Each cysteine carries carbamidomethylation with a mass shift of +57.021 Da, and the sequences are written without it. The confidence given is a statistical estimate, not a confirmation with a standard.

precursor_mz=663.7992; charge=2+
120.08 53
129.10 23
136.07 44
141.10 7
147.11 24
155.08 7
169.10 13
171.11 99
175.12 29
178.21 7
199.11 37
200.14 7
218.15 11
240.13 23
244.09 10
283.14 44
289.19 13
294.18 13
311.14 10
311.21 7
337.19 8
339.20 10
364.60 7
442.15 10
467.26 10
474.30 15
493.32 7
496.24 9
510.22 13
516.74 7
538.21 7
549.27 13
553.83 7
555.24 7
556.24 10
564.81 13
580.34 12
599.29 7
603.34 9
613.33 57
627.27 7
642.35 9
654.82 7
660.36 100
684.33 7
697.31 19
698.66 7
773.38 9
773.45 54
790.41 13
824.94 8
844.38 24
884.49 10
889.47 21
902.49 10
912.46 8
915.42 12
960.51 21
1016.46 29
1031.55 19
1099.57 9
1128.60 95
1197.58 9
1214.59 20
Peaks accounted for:
imm F: 120.08
y1-H2O: 129.10
imm Y: 136.07
y1: 147.11
a2: 283.14
y2: 294.18
b2: 311.14
y4: 496.24
y6: 697.31
y7: 844.38
y8: 915.42
y9: 1016.46
What it could be: {"FYTAFSNSDFK": "99%"}
Modifications: none
Chemical formula: C63H83N13O19
Calculated monoisotopic mass: 1325.5928 Da
Precursor error: -6.8 ppm
Explained intensity: 24%
Backbone bonds with an ion: 7 of 10
From protein: SnoaL-like domain-containing protein (Fjoh_2797, A5FG52)
Position in protein: 11-21
Species: Flavobacterium johnsoniae
Stretches of unproven order: F1-Y2, S6-N7, S8-D9
Apparently also in the isolation window: TPPAAVQLMEAAK, 2+, precursor 663.85. Ions: b2 199.11, y2 218.15, y3 289.19, y5 549.27, y7 790.41, y8 889.47, y9 960.51, y10 1031.55, y11 1128.60

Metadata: The sample was prepared from Flavobacterium johnsoniae UW101. Sample details: strain: UW101; material: soluble fraction; extract: SDS-PAGE gel bands, trypsin digest. Protease for the digest: trypsin. Instrument = Orbitrap Fusion Lumos.